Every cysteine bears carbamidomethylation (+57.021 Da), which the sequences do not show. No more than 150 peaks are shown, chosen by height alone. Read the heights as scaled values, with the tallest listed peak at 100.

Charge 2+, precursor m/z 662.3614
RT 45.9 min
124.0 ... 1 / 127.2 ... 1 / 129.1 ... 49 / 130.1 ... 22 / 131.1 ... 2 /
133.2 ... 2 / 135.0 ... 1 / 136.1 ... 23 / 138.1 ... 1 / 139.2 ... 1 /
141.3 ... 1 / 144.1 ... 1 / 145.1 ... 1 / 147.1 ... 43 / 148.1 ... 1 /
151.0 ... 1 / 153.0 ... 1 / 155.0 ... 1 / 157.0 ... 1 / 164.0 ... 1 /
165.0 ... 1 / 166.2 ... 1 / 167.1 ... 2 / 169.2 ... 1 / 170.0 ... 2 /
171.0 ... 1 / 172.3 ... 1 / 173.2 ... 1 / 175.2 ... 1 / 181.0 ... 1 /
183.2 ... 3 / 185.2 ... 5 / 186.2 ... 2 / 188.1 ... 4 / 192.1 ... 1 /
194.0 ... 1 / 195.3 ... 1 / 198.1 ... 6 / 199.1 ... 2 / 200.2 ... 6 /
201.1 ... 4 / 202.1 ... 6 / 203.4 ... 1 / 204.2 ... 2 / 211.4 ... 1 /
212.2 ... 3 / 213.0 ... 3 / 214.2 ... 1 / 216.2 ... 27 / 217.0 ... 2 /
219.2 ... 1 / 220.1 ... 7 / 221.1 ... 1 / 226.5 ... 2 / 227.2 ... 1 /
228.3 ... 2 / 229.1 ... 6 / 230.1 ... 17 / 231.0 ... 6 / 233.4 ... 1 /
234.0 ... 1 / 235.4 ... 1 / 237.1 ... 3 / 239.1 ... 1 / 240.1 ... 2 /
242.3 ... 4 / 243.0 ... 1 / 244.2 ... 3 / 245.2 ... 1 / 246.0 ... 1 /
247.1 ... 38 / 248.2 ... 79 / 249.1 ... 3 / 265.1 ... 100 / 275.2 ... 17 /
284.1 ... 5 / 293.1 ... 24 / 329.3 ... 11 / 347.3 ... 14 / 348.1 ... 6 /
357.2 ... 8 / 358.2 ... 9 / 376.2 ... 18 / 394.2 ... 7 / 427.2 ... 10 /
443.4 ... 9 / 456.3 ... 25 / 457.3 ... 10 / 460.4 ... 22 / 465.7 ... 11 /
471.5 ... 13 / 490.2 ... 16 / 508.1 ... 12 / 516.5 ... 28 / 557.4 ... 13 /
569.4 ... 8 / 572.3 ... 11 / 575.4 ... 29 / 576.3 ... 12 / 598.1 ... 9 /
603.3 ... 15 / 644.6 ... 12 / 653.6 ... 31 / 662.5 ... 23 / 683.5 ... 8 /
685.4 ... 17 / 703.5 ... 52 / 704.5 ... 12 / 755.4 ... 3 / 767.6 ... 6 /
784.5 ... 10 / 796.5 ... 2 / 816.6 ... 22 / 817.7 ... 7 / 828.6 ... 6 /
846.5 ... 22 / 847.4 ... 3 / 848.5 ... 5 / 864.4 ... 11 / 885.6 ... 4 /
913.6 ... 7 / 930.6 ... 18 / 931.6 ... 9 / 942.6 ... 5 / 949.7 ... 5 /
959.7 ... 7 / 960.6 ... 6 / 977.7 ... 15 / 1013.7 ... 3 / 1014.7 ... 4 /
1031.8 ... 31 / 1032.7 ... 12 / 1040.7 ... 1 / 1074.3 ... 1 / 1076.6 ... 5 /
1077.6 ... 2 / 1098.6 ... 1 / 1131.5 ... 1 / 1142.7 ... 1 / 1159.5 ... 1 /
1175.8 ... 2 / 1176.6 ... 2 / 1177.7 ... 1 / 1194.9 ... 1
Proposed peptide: EYTNIKDLVTK
ID confidence: 0.99
Modifications: none
Formula: C59H98N14O20
Theoretical neutral mass: 1322.7082 Da
Explained intensity: 66%
Bonds covered: 10 of 10
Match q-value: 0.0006
Source protein: ribonuclease T2 (FOXG_12372, A0A0J9VQE0)
Organism: Fusarium oxysporum
Precursor neutral mass: 1322.708 Da
Residues the ladder does not order: none
Identified fragments: a(2) 265.1, y(2) 248.2, y(6) 703.5, y(1)-H2O 129.1, y(1) 147.1, y(9) 1031.8, p-H2O 2+ 653.6, y(5) 575.4, y(9) 2+ 516.5, b(2) 293.1, imm Y 136.1, y(4) 460.4, b(7)-H2O 846.5, y(7) 816.6, y(8) 930.6, b(3)-H2O 376.2, b(2)-H2O 275.2, y(2)-H2O 230.1, y(6)-H2O 685.4, b(4)-H2O 490.2, b(8) 977.7, b(5)-H2O 603.3, y(3) 347.3, y(5)-H2O 557.4, y(5) iso1 576.3, y(9) iso1 1032.7, y(6) iso1 704.5, b(4) 508.1, b(7) 864.4, y(3)-H2O 329.3, y(10) 2+ 598.1, y(8) iso1 931.6, y(4)-NH3 443.4, b(3) 394.2, y(8)-NH3 913.6, y(7) iso1 817.7, b(9) 1076.6, y(9)-NH3 1014.7, y(9)-H2O 1013.7, b(9) iso1 1077.6

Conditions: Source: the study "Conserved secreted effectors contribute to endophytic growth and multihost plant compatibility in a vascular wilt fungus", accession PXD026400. The biological material was derived from Fusarium oxysporum f. sp. lycopersici 4287. Recorded for this sample: strain: 4287; extract: secreted proteins, 3 kDa cutoff concentrate, in-gel trypsin digest. Protease for the digest: trypsin. Instrument of acquisition: LTQ Orbitrap Elite. Fragments were measured at unit resolution, so match them within 0.5 m/z.